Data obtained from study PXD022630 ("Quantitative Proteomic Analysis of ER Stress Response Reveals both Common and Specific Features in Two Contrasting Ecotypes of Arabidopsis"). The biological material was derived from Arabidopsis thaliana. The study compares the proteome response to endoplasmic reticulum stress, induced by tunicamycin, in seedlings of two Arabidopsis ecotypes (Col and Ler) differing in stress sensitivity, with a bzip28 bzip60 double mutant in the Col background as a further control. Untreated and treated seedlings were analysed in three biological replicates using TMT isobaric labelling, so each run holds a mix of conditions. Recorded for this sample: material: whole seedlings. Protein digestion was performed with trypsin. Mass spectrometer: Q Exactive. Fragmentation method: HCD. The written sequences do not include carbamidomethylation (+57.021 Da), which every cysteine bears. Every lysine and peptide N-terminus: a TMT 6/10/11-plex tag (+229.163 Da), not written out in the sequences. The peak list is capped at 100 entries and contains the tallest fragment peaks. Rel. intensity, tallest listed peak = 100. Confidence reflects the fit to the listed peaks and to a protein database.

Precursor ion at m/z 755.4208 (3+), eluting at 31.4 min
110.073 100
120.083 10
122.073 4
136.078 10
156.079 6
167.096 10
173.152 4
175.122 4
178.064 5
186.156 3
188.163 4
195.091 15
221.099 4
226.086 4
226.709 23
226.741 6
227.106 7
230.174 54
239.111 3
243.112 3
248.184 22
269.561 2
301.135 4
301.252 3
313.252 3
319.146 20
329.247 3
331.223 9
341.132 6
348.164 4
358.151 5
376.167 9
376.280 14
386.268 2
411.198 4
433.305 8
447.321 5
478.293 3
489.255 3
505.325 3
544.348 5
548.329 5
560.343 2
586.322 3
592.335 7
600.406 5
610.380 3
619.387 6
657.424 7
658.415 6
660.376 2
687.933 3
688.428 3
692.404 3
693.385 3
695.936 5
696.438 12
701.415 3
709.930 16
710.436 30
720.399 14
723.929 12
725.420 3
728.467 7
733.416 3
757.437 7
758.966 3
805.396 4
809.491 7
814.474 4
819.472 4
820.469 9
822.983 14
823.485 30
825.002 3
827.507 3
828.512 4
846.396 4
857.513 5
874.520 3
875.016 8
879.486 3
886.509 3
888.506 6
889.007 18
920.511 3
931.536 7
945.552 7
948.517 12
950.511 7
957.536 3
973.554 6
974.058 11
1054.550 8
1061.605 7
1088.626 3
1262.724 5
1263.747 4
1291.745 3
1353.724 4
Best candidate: TFNQVEIKPEMIGHY
Assignment confidence: 99%
Runners-up: nothing close
PTMs: only the fixed ones | Theoretical neutral mass: 2263.2077 Da | Backbone bonds with an ion: 12 of 14 | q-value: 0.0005 | Observed mass: 2263.241 Da | Peptide ends: one end was not made by the enzyme | Residues whose order the peaks leave open: P9-E10, H14-Y15
Labelled peaks:
- y2 +HY, 319.146
- y3 +G, 376.167
- y4 +I, 489.255
- y7 +PEM, 846.396
- b1 +T, 331.223
- b2 +F, 478.293
- b3 +N, 592.335
- b4 +Q, 720.399
- b5 +V, 819.472
- b6 +E, 948.517
- b7 +I, 1061.605
- b8^2 +K, 709.930
- b10^2 +PE, 822.983
- b11^2 +M, 888.506
- b13^2 +IG, 973.554
- y2-18, 301.135
- y3-18, 358.151
- b8-17^2, 701.415
- b10-17^2, 814.474
- b11-18^2, 879.486
- a4, 692.404
- a6, 920.511
- int EIK, 600.406
- imm(H), 110.073
- imm(F), 120.083
- imm(Y), 136.078
- tag ion, 230.174
- b13^2+i, 974.058